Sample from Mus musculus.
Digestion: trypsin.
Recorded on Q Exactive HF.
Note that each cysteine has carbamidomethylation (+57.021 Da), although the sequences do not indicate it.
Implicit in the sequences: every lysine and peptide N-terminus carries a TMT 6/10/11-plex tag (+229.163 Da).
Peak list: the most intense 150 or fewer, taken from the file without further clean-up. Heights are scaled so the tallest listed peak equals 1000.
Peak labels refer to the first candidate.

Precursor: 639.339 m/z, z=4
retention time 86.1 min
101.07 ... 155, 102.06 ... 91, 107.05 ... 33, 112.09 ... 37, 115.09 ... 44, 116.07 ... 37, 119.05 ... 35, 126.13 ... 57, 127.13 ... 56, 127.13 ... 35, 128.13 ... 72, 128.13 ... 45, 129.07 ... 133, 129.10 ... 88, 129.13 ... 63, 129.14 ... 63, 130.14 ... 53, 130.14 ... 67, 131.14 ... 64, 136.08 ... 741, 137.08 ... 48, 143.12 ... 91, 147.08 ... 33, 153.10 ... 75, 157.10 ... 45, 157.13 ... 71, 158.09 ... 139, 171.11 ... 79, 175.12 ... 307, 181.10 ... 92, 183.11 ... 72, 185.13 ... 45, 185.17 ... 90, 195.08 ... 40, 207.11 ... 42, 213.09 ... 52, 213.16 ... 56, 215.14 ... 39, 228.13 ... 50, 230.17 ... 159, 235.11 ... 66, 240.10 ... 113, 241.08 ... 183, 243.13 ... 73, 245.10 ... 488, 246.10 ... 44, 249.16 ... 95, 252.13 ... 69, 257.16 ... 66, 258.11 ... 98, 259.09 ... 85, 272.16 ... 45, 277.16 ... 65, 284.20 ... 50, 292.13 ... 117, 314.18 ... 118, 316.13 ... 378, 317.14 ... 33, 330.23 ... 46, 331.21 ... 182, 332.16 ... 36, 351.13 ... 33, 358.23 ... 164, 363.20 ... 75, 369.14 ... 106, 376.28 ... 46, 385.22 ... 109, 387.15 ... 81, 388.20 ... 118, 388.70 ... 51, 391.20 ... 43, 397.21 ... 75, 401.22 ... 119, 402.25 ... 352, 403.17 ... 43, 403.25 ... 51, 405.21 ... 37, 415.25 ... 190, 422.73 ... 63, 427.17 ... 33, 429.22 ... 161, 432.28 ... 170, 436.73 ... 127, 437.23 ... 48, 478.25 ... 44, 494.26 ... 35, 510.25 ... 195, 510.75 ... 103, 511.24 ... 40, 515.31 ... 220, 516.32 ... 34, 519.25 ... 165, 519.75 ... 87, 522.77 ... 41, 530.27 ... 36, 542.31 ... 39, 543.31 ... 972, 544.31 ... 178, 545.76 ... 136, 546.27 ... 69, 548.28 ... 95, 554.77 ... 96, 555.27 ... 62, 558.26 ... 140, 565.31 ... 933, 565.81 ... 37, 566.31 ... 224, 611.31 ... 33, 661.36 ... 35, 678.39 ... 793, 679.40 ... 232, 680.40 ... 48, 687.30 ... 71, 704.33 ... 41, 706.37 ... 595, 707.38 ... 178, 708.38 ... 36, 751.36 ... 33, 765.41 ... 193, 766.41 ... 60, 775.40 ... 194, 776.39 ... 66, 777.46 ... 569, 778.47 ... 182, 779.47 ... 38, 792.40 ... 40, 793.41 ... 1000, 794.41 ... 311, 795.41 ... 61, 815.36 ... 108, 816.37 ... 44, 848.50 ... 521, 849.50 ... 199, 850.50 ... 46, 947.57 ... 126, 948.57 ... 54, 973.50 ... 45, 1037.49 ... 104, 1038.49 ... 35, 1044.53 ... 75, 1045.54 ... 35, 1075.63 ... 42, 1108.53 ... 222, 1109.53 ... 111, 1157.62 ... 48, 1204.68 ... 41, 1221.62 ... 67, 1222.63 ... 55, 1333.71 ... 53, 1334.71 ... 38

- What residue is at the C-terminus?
  Arginine (R)

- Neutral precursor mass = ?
  Neutral mass: 2553.327 Da; formula: (m/z − 1.00728) × 4.

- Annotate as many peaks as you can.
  [(101.07, "imm Q"), (102.06, "imm E"), (112.09, "imm R-NH3"), (126.13, "reporter ion"), (127.13, "reporter ion"), (127.13, "reporter ion"), (128.13, "reporter ion"), (128.13, "reporter ion"), (129.07, "int. AG"), (129.10, "int. GV-CO"), (129.13, "reporter ion"), (129.14, "reporter ion"), (130.14, "reporter ion"), (130.14, "reporter ion"), (131.14, "reporter ion"), (136.08, "imm Y"), (137.08, "imm Y 13C"), (143.12, "int. VA-CO"), (157.10, "int. GV"), (157.13, "int. AI-CO"), (158.09, "y1-NH3"), (171.11, "int. VA"), (175.12, "y1"), (185.13, "int. AI"), (185.17, "int. VI-CO"), (207.11, "int. YA-CO"), (213.16, "int. VI"), (215.14, "int. IE-CO"), (228.13, "int. QV"), (230.17, "cleaved tag"), (235.11, "int. YA"), (240.10, "int. EQ-H2O"), (241.08, "int. EE-H2O"), (243.13, "int. IE"), (245.10, "int. PM(+15.99)"), (246.10, "int. PM(+15.99) 13C"), (249.16, "int. IY-CO"), (257.16, "y2-NH3"), (258.11, "int. EQ"), (259.09, "int. EE"), (277.16, "int. IY"), (284.20, "int. AVI"), (292.13, "int. QY"), (314.18, "y3-NH3"), (316.13, "int. PM(+15.99)A"), (317.14, "int. PM(+15.99)A 13C"), (330.23, "a1"), (331.21, "y3"), (332.16, "int. M(+15.99)AI"), (358.23, "b1"), (369.14, "int. EEQ-H2O"), (385.22, "y4-NH3"), (387.15, "int. EEQ"), (391.20, "int. YAGV"), (402.25, "y4"), (403.17, "int. SPM(+15.99)A"), (403.25, "y4 13C"), (405.21, "int. IYAG"), (415.25, "b2"), (429.22, "int. PM(+15.99)AI"), (515.31, "a3"), (516.32, "a3 13C"), (543.31, "b3"), (544.31, "b3 13C"), (548.28, "y5-NH3"), (558.26, "int. PM(+15.99)AIE"), (565.31, "y5"), (566.31, "y5 13C"), (678.39, "y6"), (679.40, "y6 13C"), (680.40, "y6 13C2"), (687.30, "int. PM(+15.99)AIEE"), (706.37, "b4"), (707.38, "b4 13C"), (708.38, "b4 13C2"), (765.41, "a5"), (766.41, "a5 13C"), (775.40, "b5-H2O"), (776.39, "b5-H2O 13C"), (777.46, "y7"), (778.47, "y7 13C"), (779.47, "y7 13C2"), (793.41, "b5"), (794.41, "b5 13C"), (795.41, "b5 13C2"), (848.50, "y8"), (849.50, "y8 13C"), (850.50, "y8 13C2"), (947.57, "y9"), (948.57, "y9 13C"), (973.50, "b7-CH4SO"), (1037.49, "b7"), (1038.49, "b7 13C"), (1044.53, "b8-CH4SO"), (1045.54, "b8-CH4SO 13C"), (1075.63, "y10"), (1108.53, "b8"), (1109.53, "b8 13C"), (1157.62, "b9-CH4SO"), (1204.68, "y11"), (1221.62, "b9"), (1222.63, "b9 13C"), (1333.71, "y12"), (1334.71, "y12 13C")]

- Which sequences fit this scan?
  1. QGQYSPM(+15.99)AIEEQVAVIYAGVR, 99%

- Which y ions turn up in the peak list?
  y1, y3, y4, y5, y6, y7, y8, y9, y10, y11 and y12.

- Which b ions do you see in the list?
  b1, b2, b3, b4, b5, b7, b8 and b9.

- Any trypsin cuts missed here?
  The peptide contains none.

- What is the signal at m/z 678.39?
  Assignment for m/z 678.39: y6, i.e. the last 6 residues (IYAGVR), charge 1+.